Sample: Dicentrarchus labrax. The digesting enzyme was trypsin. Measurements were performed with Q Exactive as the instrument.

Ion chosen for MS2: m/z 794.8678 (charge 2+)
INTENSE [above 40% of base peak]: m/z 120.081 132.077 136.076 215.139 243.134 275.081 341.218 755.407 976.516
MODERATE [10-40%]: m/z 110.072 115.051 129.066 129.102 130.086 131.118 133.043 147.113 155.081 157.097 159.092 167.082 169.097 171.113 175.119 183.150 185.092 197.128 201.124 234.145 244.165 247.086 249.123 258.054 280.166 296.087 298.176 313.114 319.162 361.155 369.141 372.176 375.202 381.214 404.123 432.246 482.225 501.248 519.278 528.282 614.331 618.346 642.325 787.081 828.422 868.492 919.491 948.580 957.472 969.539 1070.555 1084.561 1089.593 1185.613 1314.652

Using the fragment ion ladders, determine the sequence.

For the precursor at m/z 794.8678 in charge state 2+, the neutral mass is 1587.721 Da.

With water plus a proton (19.018) as the starting point, the y ladder from the C-terminus reads:
y1 147.113: +128.095 = K
y2 234.145: +87.032 = S
y3 381.214: +147.069 = F
y4 528.282: +147.068 = F
y5 642.325: +114.043 = N
y6 755.407: +113.082 = L/I
y7 868.492: +113.085 = L/I
y8 969.539: +101.047 = T
y9 1084.561: +115.022 = D
y10 1185.613: +101.052 = T
y11 1314.652: +129.039 = E
Spacing between the final y ion and MH+: 274.08 = maybe C(+57.02) + N; order not shown

b fragments, read from the N-terminus, starting with one proton (1.007):
b2 275.081: +274.074 = maybe C(+57.02) + N; order not shown
b3 404.123: +129.042 = E

The steps fix {274.074}ETDTLLNFFSK, where a mass stands for residues that they leave open. L is written for L/I.

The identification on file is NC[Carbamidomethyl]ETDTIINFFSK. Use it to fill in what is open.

- NC[Carbamidomethyl]: calculated 274.074, observed 274.074
Peptide mass: 1587.724 Da (calculated).

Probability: 0.99
Interpreted peaks: y(1) = 147.113, y(2) = 234.145, y(3) = 381.214, y(4) = 528.282, y(5) = 642.325, y(6) = 755.407, y(7) = 868.492, y(8) = 969.539, y(9) = 1084.561, y(10) = 1185.613, y(11) = 1314.652, b(2) = 275.081, b(3) = 404.123, y(1)-H2O = 129.102, y(1)-NH3 = 130.086, b(2)-NH3 = 258.054, a(2) = 247.086, internal INF = 375.202, F immonium = 120.081, C(cam) immonium = 133.043
Apparently also in the isolation window: IEEFLEDVLC[Carbamidomethyl]PPK [z=2] - b(2) = 243.134, y(2) = 244.165, y(3) = 341.218, b(3) = 372.176, y(4) = 501.248, y(5) = 614.331, y(8) = 957.472, y(9) = 1070.555